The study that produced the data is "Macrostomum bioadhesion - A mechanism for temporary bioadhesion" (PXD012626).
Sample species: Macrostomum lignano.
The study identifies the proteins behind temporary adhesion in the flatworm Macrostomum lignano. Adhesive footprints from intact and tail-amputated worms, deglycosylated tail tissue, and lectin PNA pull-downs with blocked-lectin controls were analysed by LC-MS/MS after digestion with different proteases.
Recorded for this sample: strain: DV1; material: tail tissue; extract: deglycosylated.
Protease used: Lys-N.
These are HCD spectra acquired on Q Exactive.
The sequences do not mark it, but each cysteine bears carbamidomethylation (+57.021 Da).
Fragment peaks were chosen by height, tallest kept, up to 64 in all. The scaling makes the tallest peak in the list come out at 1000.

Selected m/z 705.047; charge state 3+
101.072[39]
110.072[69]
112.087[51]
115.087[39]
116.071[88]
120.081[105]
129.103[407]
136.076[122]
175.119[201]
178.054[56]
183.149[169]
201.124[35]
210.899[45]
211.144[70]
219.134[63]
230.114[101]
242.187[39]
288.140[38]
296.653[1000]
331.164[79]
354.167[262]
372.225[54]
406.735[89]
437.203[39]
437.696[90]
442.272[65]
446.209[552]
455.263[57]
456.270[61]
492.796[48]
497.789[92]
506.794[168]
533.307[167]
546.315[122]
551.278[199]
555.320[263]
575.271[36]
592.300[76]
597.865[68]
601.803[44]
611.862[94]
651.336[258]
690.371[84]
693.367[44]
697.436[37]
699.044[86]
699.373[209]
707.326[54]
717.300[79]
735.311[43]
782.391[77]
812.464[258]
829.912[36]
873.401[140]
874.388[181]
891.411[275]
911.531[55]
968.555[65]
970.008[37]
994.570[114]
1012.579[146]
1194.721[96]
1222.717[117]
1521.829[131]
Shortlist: {"KIGRIEDVTPIPSDCTRR": "99%"}
PTMs: only the fixed ones | Elemental formula: C88H153N29O29S | Monoisotopic mass: 2112.1110 Da | Matched intensity: 75% | Bonds covered: 11 of 17
Marked peaks: immonium R-NH3 = 112.09, y1 = 175.12, PI-CO internal = 183.15, VT internal = 201.12, PI internal = 211.14, b2 = 242.19, y4-NH3(2+) = 288.14, y4(2+) = 296.65, y5(2+) = 354.17, b7(2+) = 406.74, y7-H2O(2+) = 437.20, y7-NH3(2+) = 437.70, y7(2+) = 446.21, b8(2+) = 456.27, b9-H2O(2+) = 497.79, b9(2+) = 506.79, b10-H2O(2+) = 546.32, y9(2+) = 551.28, b10(2+) = 555.32, y4-NH3 = 575.27, y4 = 592.30, y10(2+) = 601.80, b11(2+) = 611.86, y11(2+) = 651.34, b6 = 697.44, p-H2O(3+) = 699.04, p-NH3(3+) = 699.37, y5 = 707.33, PSDCTR internal = 717.30, b7 = 812.46, y14(2+) = 829.91, y7-H2O = 873.40, y7-NH3 = 874.39, y7 = 891.41, b8 = 911.53, b17(2+) = 970.01, b9-H2O = 994.57, b9 = 1012.58, a11 = 1194.72, b11 = 1222.72, b14 = 1521.83